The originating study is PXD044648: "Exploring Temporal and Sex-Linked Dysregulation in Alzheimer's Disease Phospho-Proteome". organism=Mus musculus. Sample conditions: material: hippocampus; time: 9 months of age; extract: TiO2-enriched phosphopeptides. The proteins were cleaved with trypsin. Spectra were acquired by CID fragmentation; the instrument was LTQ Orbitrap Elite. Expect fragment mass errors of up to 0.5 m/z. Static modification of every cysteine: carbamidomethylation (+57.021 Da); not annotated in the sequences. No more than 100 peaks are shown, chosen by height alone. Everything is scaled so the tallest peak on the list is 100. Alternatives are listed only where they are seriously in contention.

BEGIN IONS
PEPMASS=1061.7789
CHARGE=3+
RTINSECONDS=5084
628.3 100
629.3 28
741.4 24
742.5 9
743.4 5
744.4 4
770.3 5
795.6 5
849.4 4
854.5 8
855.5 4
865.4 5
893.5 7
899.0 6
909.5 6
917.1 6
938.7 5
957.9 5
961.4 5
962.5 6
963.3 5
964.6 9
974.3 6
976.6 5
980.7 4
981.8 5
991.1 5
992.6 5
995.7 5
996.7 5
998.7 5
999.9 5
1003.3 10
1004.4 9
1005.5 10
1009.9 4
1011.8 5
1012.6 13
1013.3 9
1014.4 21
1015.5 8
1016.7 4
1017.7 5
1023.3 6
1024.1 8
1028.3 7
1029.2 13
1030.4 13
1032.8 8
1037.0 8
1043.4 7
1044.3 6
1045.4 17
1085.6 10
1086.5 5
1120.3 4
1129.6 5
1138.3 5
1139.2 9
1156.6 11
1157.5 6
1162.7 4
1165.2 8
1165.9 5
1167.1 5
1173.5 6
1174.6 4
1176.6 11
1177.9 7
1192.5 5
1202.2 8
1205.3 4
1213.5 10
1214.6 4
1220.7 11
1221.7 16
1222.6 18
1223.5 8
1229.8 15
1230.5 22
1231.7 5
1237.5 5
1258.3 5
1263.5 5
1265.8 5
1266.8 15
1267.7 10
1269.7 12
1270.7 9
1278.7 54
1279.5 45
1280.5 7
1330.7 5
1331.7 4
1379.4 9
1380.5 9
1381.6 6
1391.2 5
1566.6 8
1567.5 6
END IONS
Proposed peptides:
  S[+79.9663]DELQQQQGEEDGAGMEDAACLLPGADLR (confidence 0.90)
Formula: C124H200N37O55PS2
Theoretical neutral mass: 3182.3170 Da
Error: -0.7 ppm
Share of listed intensity explained: 36%
Cleavages seen: 6 of 28
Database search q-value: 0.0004
Neutral mass: 3182.315 Da
Explained peaks:
ion	m/z
y6	628.3
b23++	1278.7
y6 M+1	629.3
y7	741.4
y9 or b18++	1014.4
y20++	1045.4
b23-H3PO4++	1229.8
parent-H3PO4+++	1029.2
b23-H2O++	1269.7
y11	1156.6
y10	1085.6
b18-H2O++	1005.5
y7 M+1	742.5
y8	854.5
y11 M+1	1157.5
y10 M+1	1086.5
y8 M+1	855.5